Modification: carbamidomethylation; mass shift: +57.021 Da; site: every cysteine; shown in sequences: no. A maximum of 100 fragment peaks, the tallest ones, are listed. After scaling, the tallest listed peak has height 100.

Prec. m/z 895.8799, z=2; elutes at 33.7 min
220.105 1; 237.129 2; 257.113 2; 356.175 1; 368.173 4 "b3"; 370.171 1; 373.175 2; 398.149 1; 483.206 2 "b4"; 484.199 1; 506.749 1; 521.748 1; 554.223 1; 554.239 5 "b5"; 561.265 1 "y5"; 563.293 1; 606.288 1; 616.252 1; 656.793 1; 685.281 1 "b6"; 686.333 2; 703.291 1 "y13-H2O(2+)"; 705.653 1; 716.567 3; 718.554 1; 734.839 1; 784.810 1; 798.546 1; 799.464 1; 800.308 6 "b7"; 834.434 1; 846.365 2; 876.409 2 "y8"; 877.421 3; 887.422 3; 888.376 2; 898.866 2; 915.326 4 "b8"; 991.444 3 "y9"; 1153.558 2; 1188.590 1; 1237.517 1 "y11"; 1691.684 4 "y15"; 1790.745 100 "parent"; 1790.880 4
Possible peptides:
1) VHMDAMDDPFAAADRE | 99%
Modifications: none; Chemical formula: C74H111N21O27S2; Theoretical neutral mass: 1789.7400 Da; Precursor mass error: +2.9 ppm; Intensity explained: 73%; Source protein: Metallophosphatase domain protein (CCNA_03353, A0A0H3CEN8); Location: 126-141; Protein's organism: Caulobacter vibrioides; Observed mass: 1789.745 Da

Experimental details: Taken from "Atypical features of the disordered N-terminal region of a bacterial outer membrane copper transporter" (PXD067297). Sampled organism(s): Caulobacter vibrioides NA1000. Recorded for this sample: strain: NA1000; medium: PYE. Digest: trypsin. Run on timsTOF Pro.